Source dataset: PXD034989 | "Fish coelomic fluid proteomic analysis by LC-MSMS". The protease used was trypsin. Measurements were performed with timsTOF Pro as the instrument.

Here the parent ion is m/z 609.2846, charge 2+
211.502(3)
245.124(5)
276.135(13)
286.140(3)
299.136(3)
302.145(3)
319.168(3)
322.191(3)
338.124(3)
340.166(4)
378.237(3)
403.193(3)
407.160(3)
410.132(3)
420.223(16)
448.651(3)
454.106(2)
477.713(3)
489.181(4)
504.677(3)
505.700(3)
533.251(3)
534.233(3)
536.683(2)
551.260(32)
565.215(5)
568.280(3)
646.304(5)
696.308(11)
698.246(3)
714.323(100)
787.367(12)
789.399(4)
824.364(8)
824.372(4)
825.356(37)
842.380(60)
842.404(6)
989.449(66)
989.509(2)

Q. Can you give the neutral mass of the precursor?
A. Mass (neutral) 1216.555 Da, computed as (m/z − 1.00728) × 2.

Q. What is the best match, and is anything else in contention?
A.
- EVFQYMTGSR [0.99]

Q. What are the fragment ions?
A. y2-NH3 (245.12) | y5++ (276.14) | y3-NH3 (302.15) | y3 (319.17) | y4-NH3 (403.19) | y4 (420.22) | y5-H2O (533.25) | y5-NH3 (534.23) | y5 (551.26) | y6-H2O (696.31) | y6 (714.32) | y7-H2O (824.37) | y7-NH3 (825.36) | y7 (842.38) | y8 (989.45)

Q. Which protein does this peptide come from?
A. Uncharacterized protein (A0A8C9XQK7, Sander lucioperca), residues 365 to 374.